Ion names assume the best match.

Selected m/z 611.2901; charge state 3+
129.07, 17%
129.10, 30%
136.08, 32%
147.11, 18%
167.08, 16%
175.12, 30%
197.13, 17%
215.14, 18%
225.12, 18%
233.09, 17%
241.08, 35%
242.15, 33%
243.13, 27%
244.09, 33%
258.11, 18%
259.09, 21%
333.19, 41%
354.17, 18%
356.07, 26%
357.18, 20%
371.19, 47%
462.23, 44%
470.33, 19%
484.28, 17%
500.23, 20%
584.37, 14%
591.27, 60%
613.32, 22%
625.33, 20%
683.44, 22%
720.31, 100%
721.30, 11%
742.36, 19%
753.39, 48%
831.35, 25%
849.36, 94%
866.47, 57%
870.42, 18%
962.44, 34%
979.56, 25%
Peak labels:
y1 175.12
y3 333.19
y4 462.23
y5 591.27
y6 720.31
y7 849.36
y8 962.44
b2 242.15
b3 371.19
b4 484.28
b5 613.32
b6 742.36
b7 870.42
y7-H2O 831.35
b2-NH3 225.12
b3-NH3 354.17
internal EL-CO 215.14
internal EE-H2O 241.08
internal EL 243.13
internal QE 258.11
internal EE 259.09
internal QELE 500.23
Plausible peptides:
- IQELEEQLEEEESAR (confidence 0.99)
Modified residues: none; Chemical formula: C75H122N20O33; Mass error: +0.1 ppm; Bonds covered: 12 of 14; From protein: Myosin-9 (Myh9, Q8VDD5); Neutral mass: 1830.848 Da; Order taken from the database: I1-Q2, S13-A14

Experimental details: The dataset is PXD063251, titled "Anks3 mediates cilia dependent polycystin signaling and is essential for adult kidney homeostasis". The sample material stems from Mus musculus. Experimental condition: strain: Pkd1 flox/flox; Pax8rtTA; TetOCre; material: primary kidney cell culture; extract: anti-Anks3 immunoprecipitate, 75 kDa gel band. The proteins were cleaved with trypsin. Instrument used: Q Exactive Plus.